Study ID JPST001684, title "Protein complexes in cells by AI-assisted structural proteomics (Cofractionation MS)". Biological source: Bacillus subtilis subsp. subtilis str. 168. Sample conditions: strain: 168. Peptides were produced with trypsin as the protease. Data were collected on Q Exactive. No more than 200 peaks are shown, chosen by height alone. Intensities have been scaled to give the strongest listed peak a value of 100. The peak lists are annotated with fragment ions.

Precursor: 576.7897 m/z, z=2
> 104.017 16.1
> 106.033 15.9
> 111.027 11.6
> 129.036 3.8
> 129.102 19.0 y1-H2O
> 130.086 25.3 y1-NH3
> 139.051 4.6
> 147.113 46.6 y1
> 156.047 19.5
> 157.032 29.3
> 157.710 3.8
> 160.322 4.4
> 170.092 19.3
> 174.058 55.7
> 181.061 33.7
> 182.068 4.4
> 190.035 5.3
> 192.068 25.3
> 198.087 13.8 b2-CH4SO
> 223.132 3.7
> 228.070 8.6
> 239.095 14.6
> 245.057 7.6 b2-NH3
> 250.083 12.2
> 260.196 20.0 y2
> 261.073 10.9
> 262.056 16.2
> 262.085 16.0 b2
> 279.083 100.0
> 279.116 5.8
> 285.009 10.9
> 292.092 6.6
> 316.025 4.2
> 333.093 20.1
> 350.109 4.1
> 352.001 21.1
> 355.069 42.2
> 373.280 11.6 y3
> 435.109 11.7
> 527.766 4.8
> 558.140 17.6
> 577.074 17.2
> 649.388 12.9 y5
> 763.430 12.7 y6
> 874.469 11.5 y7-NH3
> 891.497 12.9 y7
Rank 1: NM[Oxidation]QNFELLK
Confidence: very strong
Molecular formula: C50H81N13O16S | Explained intensity: 26% | Bond coverage: 6 of 8 | Precursor neutral mass: 1151.565 Da